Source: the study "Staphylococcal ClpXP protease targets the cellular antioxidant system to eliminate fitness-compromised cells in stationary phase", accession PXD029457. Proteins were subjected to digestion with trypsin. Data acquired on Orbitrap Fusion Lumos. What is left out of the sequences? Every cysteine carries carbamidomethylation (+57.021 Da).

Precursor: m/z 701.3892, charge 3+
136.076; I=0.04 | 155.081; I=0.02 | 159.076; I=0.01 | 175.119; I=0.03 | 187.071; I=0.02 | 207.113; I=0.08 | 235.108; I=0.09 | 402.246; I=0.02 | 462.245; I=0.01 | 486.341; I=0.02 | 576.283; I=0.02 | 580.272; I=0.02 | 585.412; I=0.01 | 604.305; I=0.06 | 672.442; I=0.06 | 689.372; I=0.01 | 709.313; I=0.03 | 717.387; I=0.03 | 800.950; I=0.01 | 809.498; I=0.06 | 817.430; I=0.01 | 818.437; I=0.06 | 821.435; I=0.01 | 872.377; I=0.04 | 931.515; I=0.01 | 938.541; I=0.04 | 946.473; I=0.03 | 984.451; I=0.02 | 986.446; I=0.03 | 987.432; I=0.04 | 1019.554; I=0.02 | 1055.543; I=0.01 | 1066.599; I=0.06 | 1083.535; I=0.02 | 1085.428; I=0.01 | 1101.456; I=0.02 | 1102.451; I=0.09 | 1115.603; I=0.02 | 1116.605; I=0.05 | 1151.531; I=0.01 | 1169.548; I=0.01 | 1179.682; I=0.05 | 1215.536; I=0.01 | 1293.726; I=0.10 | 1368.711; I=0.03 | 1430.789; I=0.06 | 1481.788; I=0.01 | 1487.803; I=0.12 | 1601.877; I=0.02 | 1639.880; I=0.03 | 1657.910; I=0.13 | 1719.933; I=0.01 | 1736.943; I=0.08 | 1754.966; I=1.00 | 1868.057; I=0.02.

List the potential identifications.
#1 AYIPGIGHNLQEHSVVLVR [confident, 99%]

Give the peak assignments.
136.076 [imm Y]; 155.081 [PG internal]; 175.119 [y1]; 207.113 [a2]; 235.108 [b2]; 462.245 [b9 2+]; 486.341 [y4]; 585.412 [y5]; 672.442 [y6]; 800.950 [y14 2+]; 809.498 [y7]; 938.541 [y8]; 1066.599 [y9]; 1179.682 [y10]; 1293.726 [y11]; 1430.789 [y12]; 1487.803 [y13]; 1657.910 [y15]; 1736.943 [y16-H2O]; 1754.966 [y16]; 1868.057 [y17]

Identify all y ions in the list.
y1, y4, y5, y6, y7, y8, y9, y10, y11, y12, y13, y14, y15, y16 and y17.

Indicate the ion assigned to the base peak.
Assignment for m/z 1754.966: y16, i.e. the last 16 residues (PGIGHNLQEHSVVLVR), charge 1+.

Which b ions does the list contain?
b2 and b9.

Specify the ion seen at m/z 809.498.
m/z 809.498 represents y7, namely the last 7 residues (HSVVLVR), charge 1+.